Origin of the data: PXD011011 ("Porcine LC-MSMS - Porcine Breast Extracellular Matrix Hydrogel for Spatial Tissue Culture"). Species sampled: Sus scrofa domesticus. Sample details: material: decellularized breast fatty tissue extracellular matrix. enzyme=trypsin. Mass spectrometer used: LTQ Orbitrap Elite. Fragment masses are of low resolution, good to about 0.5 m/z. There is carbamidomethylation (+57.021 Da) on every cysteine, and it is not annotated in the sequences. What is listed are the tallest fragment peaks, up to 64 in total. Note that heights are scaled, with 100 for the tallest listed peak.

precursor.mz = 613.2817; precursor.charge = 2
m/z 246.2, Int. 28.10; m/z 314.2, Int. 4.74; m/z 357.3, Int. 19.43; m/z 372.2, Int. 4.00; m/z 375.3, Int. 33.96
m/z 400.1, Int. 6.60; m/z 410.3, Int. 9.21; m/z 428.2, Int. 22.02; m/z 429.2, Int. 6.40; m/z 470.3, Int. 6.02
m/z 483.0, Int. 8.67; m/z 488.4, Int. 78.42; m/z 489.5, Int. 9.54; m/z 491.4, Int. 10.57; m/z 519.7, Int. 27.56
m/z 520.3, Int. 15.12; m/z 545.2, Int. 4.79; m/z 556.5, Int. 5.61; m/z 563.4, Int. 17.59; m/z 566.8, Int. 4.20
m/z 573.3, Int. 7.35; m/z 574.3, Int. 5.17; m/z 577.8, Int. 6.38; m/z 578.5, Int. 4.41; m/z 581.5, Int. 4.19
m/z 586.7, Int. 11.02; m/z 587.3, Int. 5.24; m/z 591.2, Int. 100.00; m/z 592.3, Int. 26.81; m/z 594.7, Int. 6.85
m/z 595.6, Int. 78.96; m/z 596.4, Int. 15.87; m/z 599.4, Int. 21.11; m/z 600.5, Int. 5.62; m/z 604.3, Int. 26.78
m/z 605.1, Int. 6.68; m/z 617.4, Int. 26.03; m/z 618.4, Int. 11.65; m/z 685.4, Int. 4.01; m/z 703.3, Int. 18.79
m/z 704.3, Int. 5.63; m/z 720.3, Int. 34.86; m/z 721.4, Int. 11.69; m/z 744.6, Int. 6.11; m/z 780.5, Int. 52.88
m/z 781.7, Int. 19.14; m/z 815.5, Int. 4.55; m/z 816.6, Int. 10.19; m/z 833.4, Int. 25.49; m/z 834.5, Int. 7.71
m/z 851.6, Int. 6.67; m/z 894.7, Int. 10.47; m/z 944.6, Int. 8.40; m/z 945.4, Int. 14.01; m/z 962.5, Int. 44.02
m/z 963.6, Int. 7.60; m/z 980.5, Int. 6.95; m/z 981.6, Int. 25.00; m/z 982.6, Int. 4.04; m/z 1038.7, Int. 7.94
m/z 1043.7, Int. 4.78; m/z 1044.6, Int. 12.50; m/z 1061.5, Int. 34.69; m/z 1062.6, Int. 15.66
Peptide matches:
1) EDSNYELEVK	0.99
Precursor mass error: -1.8 ppm
Intensity explained: 63%
Bonds covered: 6 of 9
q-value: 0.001
Cleavage: one end was not made by the enzyme
Labelled peaks:
m/z 246.2, Int. 28.10 (y2); m/z 314.2, Int. 4.74 (b3-H2O); m/z 357.3, Int. 19.43 (y3-H2O); m/z 372.2, Int. 4.00 (unassigned); m/z 375.3, Int. 33.96 (y3)
m/z 400.1, Int. 6.60 (unassigned); m/z 410.3, Int. 9.21 (unassigned); m/z 428.2, Int. 22.02 (b4-H2O); m/z 429.2, Int. 6.40 (unassigned); m/z 470.3, Int. 6.02 (unassigned)
m/z 483.0, Int. 8.67 (unassigned); m/z 488.4, Int. 78.42 (y4); m/z 489.5, Int. 9.54 (y4 13C); m/z 491.4, Int. 10.57 (y8^2+); m/z 519.7, Int. 27.56 (unassigned)
m/z 520.3, Int. 15.12 (unassigned); m/z 545.2, Int. 4.79 (unassigned); m/z 556.5, Int. 5.61 (unassigned); m/z 563.4, Int. 17.59 (unassigned); m/z 566.8, Int. 4.20 (unassigned)
m/z 573.3, Int. 7.35 (unassigned); m/z 574.3, Int. 5.17 (unassigned); m/z 577.8, Int. 6.38 (unassigned); m/z 578.5, Int. 4.41 (unassigned); m/z 581.5, Int. 4.19 (unassigned)
m/z 586.7, Int. 11.02 (unassigned); m/z 587.3, Int. 5.24 (unassigned); m/z 591.2, Int. 100.00 (b5-H2O); m/z 592.3, Int. 26.81 (b5-H2O 13C); m/z 594.7, Int. 6.85 (unassigned)
m/z 595.6, Int. 78.96 (unassigned); m/z 596.4, Int. 15.87 (unassigned); m/z 599.4, Int. 21.11 (y5-H2O); m/z 600.5, Int. 5.62 (unassigned); m/z 604.3, Int. 26.78 (precursor-H2O^2+)
m/z 605.1, Int. 6.68 (unassigned); m/z 617.4, Int. 26.03 (y5); m/z 618.4, Int. 11.65 (y5 13C); m/z 685.4, Int. 4.01 (unassigned); m/z 703.3, Int. 18.79 (unassigned)
m/z 704.3, Int. 5.63 (unassigned); m/z 720.3, Int. 34.86 (b6-H2O); m/z 721.4, Int. 11.69 (b6-H2O 13C); m/z 744.6, Int. 6.11 (unassigned); m/z 780.5, Int. 52.88 (y6)
m/z 781.7, Int. 19.14 (y6 13C); m/z 815.5, Int. 4.55 (unassigned); m/z 816.6, Int. 10.19 (unassigned); m/z 833.4, Int. 25.49 (b7-H2O); m/z 834.5, Int. 7.71 (unassigned)
m/z 851.6, Int. 6.67 (unassigned); m/z 894.7, Int. 10.47 (unassigned); m/z 944.6, Int. 8.40 (unassigned); m/z 945.4, Int. 14.01 (unassigned); m/z 962.5, Int. 44.02 (b8-H2O)
m/z 963.6, Int. 7.60 (unassigned); m/z 980.5, Int. 6.95 (b8); m/z 981.6, Int. 25.00 (y8); m/z 982.6, Int. 4.04 (y8 13C); m/z 1038.7, Int. 7.94 (unassigned)
m/z 1043.7, Int. 4.78 (unassigned); m/z 1044.6, Int. 12.50 (unassigned); m/z 1061.5, Int. 34.69 (b9-H2O); m/z 1062.6, Int. 15.66 (b9-H2O 13C)